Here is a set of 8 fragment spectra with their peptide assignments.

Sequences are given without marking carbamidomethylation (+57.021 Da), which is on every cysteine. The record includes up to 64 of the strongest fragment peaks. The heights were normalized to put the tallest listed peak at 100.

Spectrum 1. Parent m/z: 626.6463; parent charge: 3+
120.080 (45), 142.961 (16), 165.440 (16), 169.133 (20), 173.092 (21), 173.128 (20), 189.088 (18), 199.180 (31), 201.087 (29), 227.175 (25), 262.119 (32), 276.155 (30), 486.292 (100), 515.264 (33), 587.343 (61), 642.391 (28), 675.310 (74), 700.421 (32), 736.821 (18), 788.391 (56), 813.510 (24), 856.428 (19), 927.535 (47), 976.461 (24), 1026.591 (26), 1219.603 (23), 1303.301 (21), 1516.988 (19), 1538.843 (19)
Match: AEFNPVGFNLLNNNGEK selected as M+1
Est. probability: 90%
Other possibilities: none
Theoretical neutral mass: 1875.9115 Da
Assignments: 675.31: y6; 788.39: y7; 120.08: imm(F); 515.26: int. PVGFN; 276.16: y2; 201.09: b2; 976.46: b9; 1219.60: y11; 173.09: a2

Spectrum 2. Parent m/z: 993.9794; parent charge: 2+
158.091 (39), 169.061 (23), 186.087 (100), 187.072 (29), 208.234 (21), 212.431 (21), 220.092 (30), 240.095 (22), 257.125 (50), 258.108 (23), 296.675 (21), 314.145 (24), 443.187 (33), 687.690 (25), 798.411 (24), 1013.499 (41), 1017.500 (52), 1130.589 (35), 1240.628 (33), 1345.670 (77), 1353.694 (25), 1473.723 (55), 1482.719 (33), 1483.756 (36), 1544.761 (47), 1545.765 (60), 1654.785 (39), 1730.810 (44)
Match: NAAGEAQSQINRLEGDINS
Est. probability: 99%
Other possibilities: none
Theoretical neutral mass: 1985.9403 Da; Peptide ends: one end was not made by the enzyme
Assignments: 186.09: b2; 1345.67: y12; 1545.77: y14 M+1; 1473.72: y13; 1017.50: y9; 257.13: b3; 1544.76: y14; 1730.81: y16; 1654.79: b16; 158.09: a2; 1130.59: y10; 1240.63: y11-H2O; 1482.72: b14; 443.19: b5; 220.09: y2; 187.07: int. GE; 1353.69: b13; 314.15: b4; 169.06: b2-NH3; 258.11: int. AGE; 240.10: b3-NH3

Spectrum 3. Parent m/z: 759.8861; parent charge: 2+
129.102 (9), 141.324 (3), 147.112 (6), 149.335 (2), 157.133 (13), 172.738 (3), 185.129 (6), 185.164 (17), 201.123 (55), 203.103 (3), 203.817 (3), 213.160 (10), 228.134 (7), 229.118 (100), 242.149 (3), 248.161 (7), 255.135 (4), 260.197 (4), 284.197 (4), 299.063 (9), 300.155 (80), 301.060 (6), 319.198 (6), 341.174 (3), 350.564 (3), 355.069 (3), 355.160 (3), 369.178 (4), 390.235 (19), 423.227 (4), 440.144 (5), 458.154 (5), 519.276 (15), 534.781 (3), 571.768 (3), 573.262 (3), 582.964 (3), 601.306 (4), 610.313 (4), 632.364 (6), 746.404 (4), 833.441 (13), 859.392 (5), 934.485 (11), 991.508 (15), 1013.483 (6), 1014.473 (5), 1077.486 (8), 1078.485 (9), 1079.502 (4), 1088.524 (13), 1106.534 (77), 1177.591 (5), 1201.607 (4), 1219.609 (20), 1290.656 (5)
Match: DLALN[Deamidated]GTSNIEAATK
Est. probability: 99%
Other possibilities: none
Theoretical neutral mass: 1517.7573 Da
Assignments: 229.12: b2; 300.16: b3; 1106.53: y11; 201.12: a2; 1219.61: y12; 390.24: y4; 519.28: y5; 991.51: y10; 1088.52: y11-H2O; 157.13: int. LA-CO; 833.44: y8; 934.49: y9; 129.10: y1-H2O; 248.16: y2; 228.13: int. NI; 319.20: y3; 632.36: y6; 147.11: y1; 185.13: int. LA; 1290.66: y13; 1201.61: y12-H2O; 610.31: y12++; 601.31: y12-H2O++; 746.40: y7

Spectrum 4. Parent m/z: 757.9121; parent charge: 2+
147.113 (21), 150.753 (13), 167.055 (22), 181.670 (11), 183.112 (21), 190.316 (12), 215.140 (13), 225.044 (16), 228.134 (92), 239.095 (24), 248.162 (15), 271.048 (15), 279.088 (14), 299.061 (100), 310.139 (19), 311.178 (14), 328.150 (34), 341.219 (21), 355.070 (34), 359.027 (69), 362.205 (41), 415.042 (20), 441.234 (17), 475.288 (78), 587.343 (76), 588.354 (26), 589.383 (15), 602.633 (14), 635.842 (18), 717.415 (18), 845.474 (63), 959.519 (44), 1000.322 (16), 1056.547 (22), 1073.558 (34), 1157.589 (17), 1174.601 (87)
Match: AGVLTNNGAEIINTK
Est. probability: 99%
Other possibilities: none
Theoretical neutral mass: 1513.8100 Da; Peptide ends: one end was not made by the enzyme
Assignments: 228.13: b3; 1174.60: y11; 475.29: y4; 845.47: y8; 959.52: y9; 362.21: y3; 1073.56: y10; 147.11: y1; 341.22: b4; 717.42: y6; 635.84: y12-NH3++; 1157.59: y11-NH3; 248.16: y2; 215.14: int. LT

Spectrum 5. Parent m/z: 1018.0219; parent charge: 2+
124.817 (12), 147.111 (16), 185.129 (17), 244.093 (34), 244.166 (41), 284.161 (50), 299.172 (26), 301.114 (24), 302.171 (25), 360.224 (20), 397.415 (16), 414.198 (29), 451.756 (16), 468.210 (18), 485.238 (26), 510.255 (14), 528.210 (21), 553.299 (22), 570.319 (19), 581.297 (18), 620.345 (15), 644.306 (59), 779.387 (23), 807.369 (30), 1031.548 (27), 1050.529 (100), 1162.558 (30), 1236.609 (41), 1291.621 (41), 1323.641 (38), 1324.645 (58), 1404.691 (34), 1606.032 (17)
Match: AINEGLLSWPEGFNVYPK selected as M+1
Est. probability: 99%
Other possibilities: none
Theoretical neutral mass: 2033.0258 Da
Assignments: 1050.53: y9; 644.31: int. PEGFNV; 1324.65: y11 M+1; 1236.61: y10; 244.17: y2; 1323.64: y11; 414.20: int. INEG; 485.24: b5; 299.17: b3; 301.11: int. NEG; 468.21: b5-NH3; 581.30: b6-NH3; 185.13: b2; 147.11: y1; 620.35: y5

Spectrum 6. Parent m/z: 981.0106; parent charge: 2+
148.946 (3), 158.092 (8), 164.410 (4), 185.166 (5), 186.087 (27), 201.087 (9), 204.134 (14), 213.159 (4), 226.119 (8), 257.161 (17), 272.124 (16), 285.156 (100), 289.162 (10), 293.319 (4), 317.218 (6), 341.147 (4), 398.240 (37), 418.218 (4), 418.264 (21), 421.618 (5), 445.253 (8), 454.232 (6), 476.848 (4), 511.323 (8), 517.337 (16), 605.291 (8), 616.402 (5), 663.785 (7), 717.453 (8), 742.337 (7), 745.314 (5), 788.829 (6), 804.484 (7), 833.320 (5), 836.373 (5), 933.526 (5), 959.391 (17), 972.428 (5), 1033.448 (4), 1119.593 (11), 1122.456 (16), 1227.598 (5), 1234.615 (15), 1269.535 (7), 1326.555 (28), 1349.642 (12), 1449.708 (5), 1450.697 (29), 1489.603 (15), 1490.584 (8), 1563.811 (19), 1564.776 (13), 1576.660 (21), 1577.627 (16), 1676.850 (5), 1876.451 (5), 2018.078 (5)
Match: NAVIITDN[Deamidated]GEESTVVTLGK
Est. probability: 99%
Other possibilities: none
Theoretical neutral mass: 1960.0001 Da
Assignments: 285.16: b3; 398.24: b4; 1450.70: y14; 186.09: b2; 418.26: y4; 257.16: a3; 517.34: y5; 1234.62: y12; 204.13: y2; 1349.64: y13; 1119.59: y11; 511.32: b5; 158.09: a2; 717.45: y7; 804.48: y8; 317.22: y3; 1676.85: y16; 185.17: int. VI-CO; 933.53: y9; 616.40: y6; 213.16: int. VI

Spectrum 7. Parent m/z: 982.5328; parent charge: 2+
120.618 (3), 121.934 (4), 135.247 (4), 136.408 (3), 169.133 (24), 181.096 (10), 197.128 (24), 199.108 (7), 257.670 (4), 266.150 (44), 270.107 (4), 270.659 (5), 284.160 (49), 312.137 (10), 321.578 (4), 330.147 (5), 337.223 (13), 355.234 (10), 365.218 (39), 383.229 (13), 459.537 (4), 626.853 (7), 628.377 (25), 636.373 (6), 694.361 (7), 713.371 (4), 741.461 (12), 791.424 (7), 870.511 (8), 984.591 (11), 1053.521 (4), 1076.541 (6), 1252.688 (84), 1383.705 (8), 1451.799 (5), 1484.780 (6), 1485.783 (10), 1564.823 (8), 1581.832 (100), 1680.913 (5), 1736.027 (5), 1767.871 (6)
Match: PVSVPTMPGDIEIPVTGVR
Est. probability: 99%
Other possibilities: none
Theoretical neutral mass: 1963.0448 Da
Assignments: 1581.83: y15; 1252.69: y12; 284.16: b3; 266.15: b3-H2O; 365.22: b4-H2O; 628.38: y6; 197.13: b2; 169.13: a2; 383.23: b4; 741.46: y7; 355.23: a4; 1485.78: y14 M+1; 312.14: int. PTM-H2O; 181.10: int. PT-H2O; 870.51: y8; 199.11: int. PT; 694.36: b7-H2O; 626.85: y12++; 791.42: y15++; 1484.78: y14; 1076.54: b11-H2O; 1680.91: y16; 330.15: int. PTM; 270.11: int. PGD

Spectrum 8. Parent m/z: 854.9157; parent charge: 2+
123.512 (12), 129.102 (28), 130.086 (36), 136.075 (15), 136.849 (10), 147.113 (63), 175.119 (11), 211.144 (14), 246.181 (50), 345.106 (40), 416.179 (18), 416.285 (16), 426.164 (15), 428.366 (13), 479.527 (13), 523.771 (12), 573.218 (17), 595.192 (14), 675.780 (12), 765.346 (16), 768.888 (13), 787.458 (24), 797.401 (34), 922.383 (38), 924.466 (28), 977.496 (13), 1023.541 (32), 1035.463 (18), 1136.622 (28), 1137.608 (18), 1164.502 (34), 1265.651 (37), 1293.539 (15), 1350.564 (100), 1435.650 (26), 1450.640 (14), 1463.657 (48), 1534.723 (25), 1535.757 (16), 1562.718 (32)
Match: DGGDVELVDIEEGIVK with a sodium ion in place of a proton (+21.982 Da) (unlocalised)
Est. probability: 90%
Other possibilities: none
Assignments: 1350.56: b13; 147.11: y1; 246.18: y2; 1463.66: b14; 345.11: b4; 922.38: b9; 1265.65: y11; 130.09: y1-NH3; 797.40: y15++; 1164.50: b11; 1562.72: b15; 1023.54: y9; 1136.62: y10; 129.10: y1-H2O; 924.47: y8; 1435.65: a14; 1534.72: a15; 787.46: y7; 1035.46: b10; 573.22: b6; 416.29: y4; 1293.54: b12; 426.16: b5-H2O; 768.89: y14++

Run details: The proteins had been digested by trypsin. Instrument = Q Exactive HF; fragmentation = HCD.